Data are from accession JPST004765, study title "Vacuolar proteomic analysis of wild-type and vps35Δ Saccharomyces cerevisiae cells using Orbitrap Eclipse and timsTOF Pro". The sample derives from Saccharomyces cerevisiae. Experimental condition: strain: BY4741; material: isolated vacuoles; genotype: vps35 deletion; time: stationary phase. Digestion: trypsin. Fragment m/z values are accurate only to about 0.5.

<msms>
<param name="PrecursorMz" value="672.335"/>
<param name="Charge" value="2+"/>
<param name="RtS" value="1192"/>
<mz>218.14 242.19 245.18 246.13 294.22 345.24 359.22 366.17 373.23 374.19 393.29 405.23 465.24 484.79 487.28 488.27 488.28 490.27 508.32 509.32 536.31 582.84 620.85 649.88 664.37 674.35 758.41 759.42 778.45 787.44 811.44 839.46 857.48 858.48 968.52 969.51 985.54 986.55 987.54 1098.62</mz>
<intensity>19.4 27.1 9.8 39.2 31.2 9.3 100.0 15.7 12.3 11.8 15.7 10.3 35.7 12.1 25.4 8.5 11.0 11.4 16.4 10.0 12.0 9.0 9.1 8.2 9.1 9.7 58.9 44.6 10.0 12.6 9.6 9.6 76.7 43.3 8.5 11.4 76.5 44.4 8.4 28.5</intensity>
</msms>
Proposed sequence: NMIQVSYDVFK
Certainty: 99%
Runners-up: none
Mods: none
Calculated mass: 1342.6591 Da
Explained intensity: 66%
Bond coverage: 7 of 10
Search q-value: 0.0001
From protein: Protein MON2 (MON2, P48563)
Organism: Saccharomyces cerevisiae
Explained peaks:
a2 218.14
b2 246.13
y2 294.22
b3 359.22
y3 393.29
b4 487.28
b4 iso1 488.27
y4-H2O 490.27
y4 508.32
y6 758.41
y7-H2O 839.46
y7 857.48
y7 iso1 858.48
y8-NH3 968.52
y8 985.54
y8 iso1 986.55
y9 1098.62